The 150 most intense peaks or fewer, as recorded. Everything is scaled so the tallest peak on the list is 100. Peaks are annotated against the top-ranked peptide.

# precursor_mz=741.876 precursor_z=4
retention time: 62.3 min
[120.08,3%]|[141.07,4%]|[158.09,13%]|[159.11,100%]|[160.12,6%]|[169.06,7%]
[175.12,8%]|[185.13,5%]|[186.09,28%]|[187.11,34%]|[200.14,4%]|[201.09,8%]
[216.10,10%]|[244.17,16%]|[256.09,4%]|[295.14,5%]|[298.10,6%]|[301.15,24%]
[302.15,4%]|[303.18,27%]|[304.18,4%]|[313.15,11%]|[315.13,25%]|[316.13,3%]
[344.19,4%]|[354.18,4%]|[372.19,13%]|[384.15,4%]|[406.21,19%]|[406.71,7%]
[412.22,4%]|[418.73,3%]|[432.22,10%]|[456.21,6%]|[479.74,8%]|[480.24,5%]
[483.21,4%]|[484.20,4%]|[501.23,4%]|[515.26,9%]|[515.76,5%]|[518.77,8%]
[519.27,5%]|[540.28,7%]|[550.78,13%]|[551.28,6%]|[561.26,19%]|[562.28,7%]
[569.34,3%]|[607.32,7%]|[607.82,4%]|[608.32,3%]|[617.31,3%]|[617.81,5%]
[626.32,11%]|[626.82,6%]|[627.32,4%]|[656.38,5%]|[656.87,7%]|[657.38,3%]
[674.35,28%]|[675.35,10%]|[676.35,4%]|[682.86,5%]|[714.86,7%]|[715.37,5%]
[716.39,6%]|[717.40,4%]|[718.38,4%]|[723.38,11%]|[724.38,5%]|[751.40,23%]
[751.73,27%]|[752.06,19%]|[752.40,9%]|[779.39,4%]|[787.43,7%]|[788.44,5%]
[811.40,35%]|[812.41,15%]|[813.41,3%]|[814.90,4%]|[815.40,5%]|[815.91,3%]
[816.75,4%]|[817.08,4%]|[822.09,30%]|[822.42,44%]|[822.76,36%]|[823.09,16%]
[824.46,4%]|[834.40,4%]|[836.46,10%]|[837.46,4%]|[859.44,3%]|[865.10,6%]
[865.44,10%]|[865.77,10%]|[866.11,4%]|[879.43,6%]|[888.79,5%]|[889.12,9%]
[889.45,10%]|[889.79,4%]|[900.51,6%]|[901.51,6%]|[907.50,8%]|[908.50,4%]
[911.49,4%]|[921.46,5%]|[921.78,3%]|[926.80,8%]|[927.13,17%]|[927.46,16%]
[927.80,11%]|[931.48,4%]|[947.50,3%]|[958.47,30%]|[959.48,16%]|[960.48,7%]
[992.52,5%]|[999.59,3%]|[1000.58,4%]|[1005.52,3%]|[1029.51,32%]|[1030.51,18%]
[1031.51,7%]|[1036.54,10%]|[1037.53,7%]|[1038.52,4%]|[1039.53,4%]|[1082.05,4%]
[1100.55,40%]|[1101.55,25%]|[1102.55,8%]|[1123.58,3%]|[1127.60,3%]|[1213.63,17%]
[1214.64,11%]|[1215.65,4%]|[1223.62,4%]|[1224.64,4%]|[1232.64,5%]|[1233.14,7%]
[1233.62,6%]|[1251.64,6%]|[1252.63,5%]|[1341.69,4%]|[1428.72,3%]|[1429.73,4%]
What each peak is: y1 (175.12); y2 (303.18); y3 (432.22); y4 (561.26); y5 (674.35); y6 (811.40); y6++ (406.21); y7 (958.47); y7++ (479.74); y8 (1029.51); y8++ (515.26); y9 (1100.55); y9++ (550.78); y10 (1213.63); y10++ (607.32); y11 (1341.69); y12 (1428.72); y12++ (714.86); y13++ (779.39); y14++ (814.90); y20+++ (751.40); y22++ (1232.64); y22+++ (822.09); y23+++ (865.10); y24+++ (888.79); y25+++ (926.80); b2 (187.11); b3 (301.15); b4 (372.19); b5 (501.23); y1-NH3 (158.09); y17-H2O++ (947.50); b4-H2O (354.18); b5-NH3 (484.20); a2 (159.11); a4 (344.19); internal IA (185.13); internal NA (186.09); internal AE (201.09); internal SQ (216.10); internal NAE (315.13); Imm-F (120.08); a2 isotope (160.12); b3 isotope (302.15); y2 isotope (304.18); internal NAE isotope (316.13); y6++ isotope (406.71); y7++ isotope (480.24); y8++ isotope (515.76); y9++ isotope (551.28); y10++ isotope (607.82); y10++ 2nd isotope (608.32); y5 isotope (675.35); y5 2nd isotope (676.35); y12++ isotope (715.37); y20+++ isotope (751.73); y20+++ 2nd isotope (752.06); y20+++ 3rd isotope (752.40); y6 isotope (812.41); y6 2nd isotope (813.41); y14++ isotope (815.40); y14++ 2nd isotope (815.91); y22+++ isotope (822.42); y22+++ 2nd isotope (822.76); y22+++ 3rd isotope (823.09); y23+++ isotope (865.44); y23+++ 2nd isotope (865.77); y23+++ 3rd isotope (866.11); y24+++ isotope (889.12); y24+++ 2nd isotope (889.45); y24+++ 3rd isotope (889.79); y25+++ isotope (927.13); y25+++ 2nd isotope (927.46); y25+++ 3rd isotope (927.80); y7 isotope (959.48); y7 2nd isotope (960.48); y8 isotope (1030.51); y8 2nd isotope (1031.51); y9 isotope (1101.55); y9 2nd isotope (1102.55); y10 isotope (1214.64); y10 2nd isotope (1215.65); y22++ isotope (1233.14); y12 isotope (1429.73)
ID: SVNAEPDSRPAVIAESQLAAFHIEEQR
P(correct): 99%
Calculated mass: 2963.4737 Da; Explained intensity: 76%; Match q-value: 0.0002; Protein match: Acyl-CoA thioesterase (fadM_2, A0A045HBT9); Residues: 94-120; Organism: Mycobacterium tuberculosis; Measured neutral mass: 2963.475 Da; Residues the ladder does not order: S1-V2, P6-D7, S8-I13

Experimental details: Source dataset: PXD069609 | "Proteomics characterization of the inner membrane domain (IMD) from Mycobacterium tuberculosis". Sample origin: Mycobacterium tuberculosis TBR27. Recorded for this sample: material: inner membrane domain fraction; medium: Middlebrook 7H9 with OADC. The proteins underwent trypsin digestion. Instrument | Q Exactive.